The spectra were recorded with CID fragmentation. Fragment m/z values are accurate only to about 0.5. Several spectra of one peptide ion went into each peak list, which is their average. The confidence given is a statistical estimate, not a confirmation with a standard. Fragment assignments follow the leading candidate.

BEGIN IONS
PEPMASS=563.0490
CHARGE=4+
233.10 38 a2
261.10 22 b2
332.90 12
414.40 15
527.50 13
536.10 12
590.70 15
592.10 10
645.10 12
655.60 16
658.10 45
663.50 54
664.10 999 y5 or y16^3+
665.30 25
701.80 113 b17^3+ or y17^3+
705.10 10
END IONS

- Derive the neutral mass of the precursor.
  Neutral mass = 4 × (m/z − 1.00728) = 2248.167 Da.

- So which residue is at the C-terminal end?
  That is lysine (K).

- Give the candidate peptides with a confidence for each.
  FLGYTEKDIELLYPYKEK [0.99]

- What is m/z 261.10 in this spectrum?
  m/z 261.10 is due to b2, that is, the first 2 residues (FL), charge 1+.

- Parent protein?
  Epoxide hydrolase 1 (Ephx1, P07687), residues 271 to 288.

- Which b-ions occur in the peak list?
  b2.